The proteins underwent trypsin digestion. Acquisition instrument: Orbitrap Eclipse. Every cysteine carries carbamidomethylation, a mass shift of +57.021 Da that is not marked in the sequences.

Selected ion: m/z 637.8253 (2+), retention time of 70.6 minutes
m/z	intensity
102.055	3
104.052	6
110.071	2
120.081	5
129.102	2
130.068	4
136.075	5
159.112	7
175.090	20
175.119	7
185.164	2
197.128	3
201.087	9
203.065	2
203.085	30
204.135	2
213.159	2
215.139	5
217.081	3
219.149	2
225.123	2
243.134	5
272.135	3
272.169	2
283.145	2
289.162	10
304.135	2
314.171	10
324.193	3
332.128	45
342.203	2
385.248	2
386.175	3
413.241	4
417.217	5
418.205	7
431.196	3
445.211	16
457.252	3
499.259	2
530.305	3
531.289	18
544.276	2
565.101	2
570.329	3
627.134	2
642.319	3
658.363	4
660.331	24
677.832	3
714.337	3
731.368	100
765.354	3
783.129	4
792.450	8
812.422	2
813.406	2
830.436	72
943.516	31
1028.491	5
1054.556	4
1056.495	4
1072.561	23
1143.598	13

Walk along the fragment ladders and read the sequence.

For precursor m/z 637.8253 and charge 2+: neutral mass 1273.636 Da.

From a start of water plus a proton (19.018), the y ions read from the C-terminal end:
y1 175.119: +156.101 = R
y2 289.162: +114.043 = N
y3 418.205: +129.043 = E
y4 531.289: +113.084 = L/I
y5 660.331: +129.042 = E
y6 731.368: +71.037 = A
y7 830.436: +99.068 = V
y8 943.516: +113.080 = L/I
y9 1072.561: +129.045 = E
y10 1143.598: +71.037 = A
Gap between the last y ion and the whole peptide (MH+): 131.05 = M

b-ion ladder, read starting at the N-terminus, from a single proton (1.007):
b2 203.085: +202.078 = a gap (could be A + M, or D + S, or T + T, in either order)
b3 332.128: +129.043 = E
b4 445.211: +113.083 = L/I
b5 544.276: +99.065 = V

For the matched peptide, MAELVAELENR, the calculated mass is 1273.634 Da. These steps cannot tell L from I.

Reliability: very strong, 99%
Fragment annotation: y1+ at 175.119 | y2+ at 289.162 | y3+ at 418.205 | y4+ at 531.289 | y5+ at 660.331 | y6+ at 731.368 | y7+ at 830.436 | y8+ at 943.516 | y9+ at 1072.561 | y10+ at 1143.598 | b2+ at 203.085 | b3+ at 332.128 | b4+ at 445.211 | b5+ at 544.276 | y2-NH3+ at 272.135 | y5-H2O+ at 642.319 | y6-NH3+ at 714.337 | y7-H2O+ at 812.422 | y7-NH3+ at 813.406 | y9-H2O+ at 1054.556 | a2+ at 175.090 | a3+ at 304.135 | a4+ at 417.217 | int. LV-CO at 185.164 | int. AE at 201.087 | int. LV at 213.159 | int. EL-CO at 215.139 | int. EL-H2O at 225.123 | int. EL at 243.134 | int. AEL at 314.171 | int. ELV-H2O at 324.193 | int. ELV at 342.203 | int. AELV at 413.241 | imm E at 102.055 | imm M at 104.052